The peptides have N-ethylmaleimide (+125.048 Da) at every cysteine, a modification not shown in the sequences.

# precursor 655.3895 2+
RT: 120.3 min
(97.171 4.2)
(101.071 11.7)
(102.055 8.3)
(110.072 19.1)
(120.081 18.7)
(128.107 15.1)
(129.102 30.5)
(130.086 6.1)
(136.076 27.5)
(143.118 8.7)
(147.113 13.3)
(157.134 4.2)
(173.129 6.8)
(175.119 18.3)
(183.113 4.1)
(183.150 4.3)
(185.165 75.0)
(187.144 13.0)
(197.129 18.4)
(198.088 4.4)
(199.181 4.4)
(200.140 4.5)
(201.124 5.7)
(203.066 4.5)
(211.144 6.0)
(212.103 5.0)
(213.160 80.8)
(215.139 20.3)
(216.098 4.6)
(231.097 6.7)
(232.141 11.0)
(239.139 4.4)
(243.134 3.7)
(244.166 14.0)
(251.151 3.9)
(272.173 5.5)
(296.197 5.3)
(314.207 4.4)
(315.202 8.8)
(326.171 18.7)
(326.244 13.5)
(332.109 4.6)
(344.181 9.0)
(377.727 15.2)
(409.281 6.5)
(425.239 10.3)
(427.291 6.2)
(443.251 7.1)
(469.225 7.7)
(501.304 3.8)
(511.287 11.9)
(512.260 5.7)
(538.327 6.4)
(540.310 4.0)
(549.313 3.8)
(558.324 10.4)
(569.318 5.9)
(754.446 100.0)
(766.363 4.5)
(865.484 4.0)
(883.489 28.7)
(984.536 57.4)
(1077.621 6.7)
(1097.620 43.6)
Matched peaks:
147.11  y1 +K
244.17  y2 +P
315.20  y3 +A
501.30  y5 +SV
558.32  y6 +G
754.45  y8 +PV
377.73  y8²⁺
883.49  y9 +E
984.54  y10 +T
1097.62  y11 +I
549.31  y11²⁺
213.16  b2 +LV
326.24  b3 +I
427.29  b4 +T
129.10  y1-H2O
130.09  y1-NH3
540.31  y6-H2O
865.48  y9-H2O
409.28  b4-H2O
538.33  b5-H2O
185.17  a2
187.14  internal-IT-CO
197.13  internal-PV
215.14  internal-IT
231.10  internal-TE
296.20  internal-VIT-H2O
314.21  internal-VIT
326.17  internal-EPV
344.18  internal-ITE
443.25  internal-VITE
511.29  internal-PVGSVA
102.06  immonium E
Best hit: LVITEPVGSVAPK
ID confidence: 99%
Other candidates: n/a
Mods: none | Monoisotopic mass: 1308.7653 Da | Share of listed intensity explained: 72% | Backbone bonds with an ion: 9 of 12 | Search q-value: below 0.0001 | Measured neutral mass: 1308.764 Da

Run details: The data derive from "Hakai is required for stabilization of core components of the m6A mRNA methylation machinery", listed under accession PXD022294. Sample source (organism): Drosophila melanogaster. For digestion, trypsin was used. The peptide ions were fragmented by HCD; the mass spectrometer was Q Exactive Plus.